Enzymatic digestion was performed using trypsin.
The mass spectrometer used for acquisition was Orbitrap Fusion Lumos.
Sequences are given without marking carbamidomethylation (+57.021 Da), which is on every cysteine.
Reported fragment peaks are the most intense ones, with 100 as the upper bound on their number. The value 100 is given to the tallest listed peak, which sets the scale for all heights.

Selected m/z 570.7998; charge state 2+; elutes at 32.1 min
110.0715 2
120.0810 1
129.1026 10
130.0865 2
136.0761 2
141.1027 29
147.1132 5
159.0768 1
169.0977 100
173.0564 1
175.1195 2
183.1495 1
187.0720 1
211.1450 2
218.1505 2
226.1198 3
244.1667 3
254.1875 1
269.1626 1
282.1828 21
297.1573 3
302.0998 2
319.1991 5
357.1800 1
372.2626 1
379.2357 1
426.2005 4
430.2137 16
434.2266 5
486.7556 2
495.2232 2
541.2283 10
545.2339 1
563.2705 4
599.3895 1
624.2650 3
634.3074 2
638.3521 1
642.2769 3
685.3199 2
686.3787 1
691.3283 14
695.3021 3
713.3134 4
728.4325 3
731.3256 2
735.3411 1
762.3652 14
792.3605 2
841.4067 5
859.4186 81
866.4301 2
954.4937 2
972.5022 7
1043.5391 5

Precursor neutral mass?
M = (m/z − 1.00728) × 2 = 1139.585 Da.

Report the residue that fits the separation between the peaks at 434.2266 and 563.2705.
The gap comes to 129.0439. The residue that fits is glutamate (E), residue mass 129.0426.

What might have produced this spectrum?
PALPAGAEDTAK (99%)

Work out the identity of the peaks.
129.10 (y1-H2O) | 130.09 (y1-NH3) | 141.10 (a2) | 147.11 (y1) | 169.10 (b2) | 183.15 (internal LP-CO) | 211.15 (internal LP) | 218.15 (y2) | 226.12 (internal PAG) | 254.19 (a3) | 282.18 (b3) | 297.16 (internal PAGA) | 319.20 (y3) | 379.24 (b4) | 426.20 (internal PAGAE) | 430.21 (y9(2+)) | 434.23 (y4) | 486.76 (y10(2+)) | 541.23 (internal PAGAED) | 563.27 (y5) | 634.31 (y6) | 691.33 (y7) | 762.37 (y8) | 841.41 (y9-H2O) | 859.42 (y9) | 954.49 (y10-H2O) | 972.50 (y10) | 1043.54 (y11)

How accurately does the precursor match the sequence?
Theoretical m/z = 570.7984, thus error = +2.4 ppm.